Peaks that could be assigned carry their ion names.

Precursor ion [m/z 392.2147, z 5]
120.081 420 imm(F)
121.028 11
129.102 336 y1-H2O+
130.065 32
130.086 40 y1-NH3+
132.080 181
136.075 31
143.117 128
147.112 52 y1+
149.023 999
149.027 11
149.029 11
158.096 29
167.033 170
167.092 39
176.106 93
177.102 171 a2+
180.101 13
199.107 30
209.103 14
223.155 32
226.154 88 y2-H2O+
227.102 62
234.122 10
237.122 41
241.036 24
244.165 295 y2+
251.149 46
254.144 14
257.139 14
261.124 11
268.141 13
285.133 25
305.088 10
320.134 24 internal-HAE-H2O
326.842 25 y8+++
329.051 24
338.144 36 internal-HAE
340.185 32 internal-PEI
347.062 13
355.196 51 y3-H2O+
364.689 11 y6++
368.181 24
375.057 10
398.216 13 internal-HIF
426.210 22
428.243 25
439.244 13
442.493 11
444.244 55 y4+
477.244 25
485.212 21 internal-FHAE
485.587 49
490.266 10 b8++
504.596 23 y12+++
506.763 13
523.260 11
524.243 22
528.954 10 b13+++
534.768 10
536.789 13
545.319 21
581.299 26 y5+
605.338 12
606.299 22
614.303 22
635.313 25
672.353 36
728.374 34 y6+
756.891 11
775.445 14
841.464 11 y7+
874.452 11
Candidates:
1) FGIKPEIH[Carbamidomethyl]HIFHAEPK, probability 20%
2) [Carbamidomethyl]-FGIKPEIHHIFHAEPK, probability 20%
3) FGIK[Carbamidomethyl]PEIHHIFHAEPK, probability 15%
4) FGIKPEIHH[Carbamidomethyl]IFHAEPK, probability 10%
Same sequence; the site is what is uncertain.
Neutral mass: 1956.037 Da

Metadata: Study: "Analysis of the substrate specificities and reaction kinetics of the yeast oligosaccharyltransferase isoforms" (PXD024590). Sampled organism(s): Saccharomyces cerevisiae. The study compares the two isoforms of the yeast oligosaccharyltransferase complex, containing either Ost3p or Ost6p, purified from engineered strains that express only one isoform. Mass spectrometry of the purified complexes measured glycosylation site occupancy (after EndoH treatment) and site-specific glycan profiles on the complex glycoproteins Stt3p, Wbp1p and Ost1p. Kinetic assays with synthetic peptides and lipid-linked oligosaccharides were done separately by UPLC. Immunopurified OST complexes (Ost4-1D4 tag) digested by FASP with trypsin; for site occupancy, peptides deglycosylated with EndoH; C18 ZipTip desalting; nanoLC C18 on Q Exactive, HCD data-dependent MS/MS (400–2000 m/z for occupancy, 800–2000 m/z for glycoprofiling). Conditions of this sample: strain: BY4742 derivative; material: purified oligosaccharyltransferase complex; genotype: OST3 complex only (ost6 deletion, OST3 overexpression, OST4-1D4 tag); extract: tryptic peptides, EndoH deglycosylated. Enzyme used for proteolysis: trypsin. Fragmentation by HCD; spectra measured on Q Exactive.